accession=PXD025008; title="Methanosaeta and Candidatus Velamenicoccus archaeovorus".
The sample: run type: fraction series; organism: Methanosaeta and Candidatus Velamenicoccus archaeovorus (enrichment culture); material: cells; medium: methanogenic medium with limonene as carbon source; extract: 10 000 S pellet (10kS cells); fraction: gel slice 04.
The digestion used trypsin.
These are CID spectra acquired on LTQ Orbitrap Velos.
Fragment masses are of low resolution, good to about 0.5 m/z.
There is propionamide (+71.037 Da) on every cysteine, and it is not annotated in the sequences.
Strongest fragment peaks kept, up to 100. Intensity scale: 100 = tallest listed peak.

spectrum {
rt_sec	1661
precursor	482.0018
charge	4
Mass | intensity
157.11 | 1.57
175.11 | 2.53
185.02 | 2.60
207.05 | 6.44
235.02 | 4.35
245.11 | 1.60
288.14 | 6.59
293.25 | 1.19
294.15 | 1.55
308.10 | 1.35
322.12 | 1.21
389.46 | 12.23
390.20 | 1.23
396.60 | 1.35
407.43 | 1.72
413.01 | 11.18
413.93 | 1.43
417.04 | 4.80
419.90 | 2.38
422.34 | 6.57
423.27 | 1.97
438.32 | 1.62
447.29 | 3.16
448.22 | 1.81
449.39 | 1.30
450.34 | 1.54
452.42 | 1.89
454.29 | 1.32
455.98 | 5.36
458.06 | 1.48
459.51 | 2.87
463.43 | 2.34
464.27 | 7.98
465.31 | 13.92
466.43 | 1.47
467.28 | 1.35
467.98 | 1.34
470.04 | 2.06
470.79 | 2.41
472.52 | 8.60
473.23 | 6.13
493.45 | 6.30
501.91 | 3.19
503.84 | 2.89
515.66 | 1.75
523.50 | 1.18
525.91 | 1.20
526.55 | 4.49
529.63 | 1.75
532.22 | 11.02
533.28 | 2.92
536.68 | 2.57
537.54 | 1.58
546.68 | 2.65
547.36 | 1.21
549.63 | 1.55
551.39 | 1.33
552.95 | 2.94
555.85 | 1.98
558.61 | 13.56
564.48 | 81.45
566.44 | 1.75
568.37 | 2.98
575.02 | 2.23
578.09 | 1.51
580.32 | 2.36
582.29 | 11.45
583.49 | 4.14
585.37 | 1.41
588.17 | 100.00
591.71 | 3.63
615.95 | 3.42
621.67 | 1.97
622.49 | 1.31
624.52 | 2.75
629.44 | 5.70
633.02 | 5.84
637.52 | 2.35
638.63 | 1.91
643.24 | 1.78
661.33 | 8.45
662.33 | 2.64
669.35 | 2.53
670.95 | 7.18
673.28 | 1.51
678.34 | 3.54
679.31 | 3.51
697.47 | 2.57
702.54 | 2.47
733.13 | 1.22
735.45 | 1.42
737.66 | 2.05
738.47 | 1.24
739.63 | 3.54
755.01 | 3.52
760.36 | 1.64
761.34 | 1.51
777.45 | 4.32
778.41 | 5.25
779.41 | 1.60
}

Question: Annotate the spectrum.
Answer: 175.11 is y1 +R, 288.14 is y2 +L, 532.22 is y4 +DE, 661.33 is y5 +E, 670.95 is y11 2+, 564.48 is y14 3+ +NVH, 588.17 is y15 3+ +A, 235.02 is b2 +YA, 389.46 is b10 3+, 465.31 is b12 3+ +VE, 207.05 is a2, 558.61 is y14-H2O 3+ or y14-NH3 3+, 582.29 is y15-H2O 3+ or y15-NH3 3+, 533.28 is y4 isotope, 662.33 is y5 isotope

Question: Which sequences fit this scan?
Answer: YANVHNQKPLVEDELR (0.99)